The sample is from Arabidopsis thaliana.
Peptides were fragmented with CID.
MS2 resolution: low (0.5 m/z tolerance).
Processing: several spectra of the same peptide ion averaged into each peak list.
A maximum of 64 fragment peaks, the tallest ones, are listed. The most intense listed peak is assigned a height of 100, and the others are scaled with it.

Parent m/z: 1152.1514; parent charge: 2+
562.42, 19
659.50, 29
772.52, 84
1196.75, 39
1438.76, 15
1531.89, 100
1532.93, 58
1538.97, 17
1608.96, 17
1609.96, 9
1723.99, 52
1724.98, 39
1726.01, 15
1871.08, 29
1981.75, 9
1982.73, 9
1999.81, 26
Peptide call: [iTRAQ8plex]-EGPALPVLDEIVADEK[iTRAQ8plex]
Confidence: 0.90
PTMs: an iTRAQ 8-plex tag on the N-terminus and an iTRAQ 8-plex tag on K16
Formula: C89[13C]14H171N23[15N]2O33
Theoretical neutral mass: 2302.2882 Da
Share of listed intensity explained: 81%
Protein: Caffeoyl-CoA O-methyltransferase 1 (CCOAOMT1, O49499)
Species: Arabidopsis thaliana
What each peak is: y_2-H2O (562.42) | b_4 (659.50) | b_5 (772.52) | b_9 (1196.75) | b_11 (1438.76) | y_11 (1531.89) | y_11 isotope (1532.93) | b_13 (1608.96) | b_13 isotope (1609.96) | b_14 (1723.99) | b_14 isotope (1724.98)